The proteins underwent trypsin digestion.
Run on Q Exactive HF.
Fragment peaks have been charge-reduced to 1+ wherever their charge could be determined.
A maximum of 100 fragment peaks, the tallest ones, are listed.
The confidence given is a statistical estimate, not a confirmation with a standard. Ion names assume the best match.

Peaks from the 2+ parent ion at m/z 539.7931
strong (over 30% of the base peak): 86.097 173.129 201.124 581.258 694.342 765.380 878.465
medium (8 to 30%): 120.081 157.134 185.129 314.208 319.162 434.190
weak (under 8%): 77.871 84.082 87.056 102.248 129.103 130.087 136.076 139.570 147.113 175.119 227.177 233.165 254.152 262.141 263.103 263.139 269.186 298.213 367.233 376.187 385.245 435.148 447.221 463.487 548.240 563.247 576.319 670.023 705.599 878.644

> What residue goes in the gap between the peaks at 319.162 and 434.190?
The match is aspartate (D): gap 115.028, residue mass 115.027.

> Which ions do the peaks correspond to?
147.113 [y1]; 262.141 [y2]; 319.162 [y3]; 434.190 [y4]; 581.258 [y5]; 694.342 [y6]; 765.380 [y7]; 878.465 [y8]; 201.124 [b2]; 314.208 [b3]; 385.245 [b4]; 129.103 [y1-18]; 130.087 [y1-17]; 563.247 [y5-18]; 367.233 [b4-18]; 173.129 [a2]; 157.134 [internal LA-28]; 185.129 [internal LA]; 227.177 [internal LL]; 263.103 [internal FD]; 298.213 [internal LLA]; 376.187 [internal IFD]; 84.082 [imm. K-17]; 86.097 [imm. L/I]; 120.081 [imm. F]

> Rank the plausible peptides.
SLLAIFDGDK
Certainty: secure
Not ruled out: none found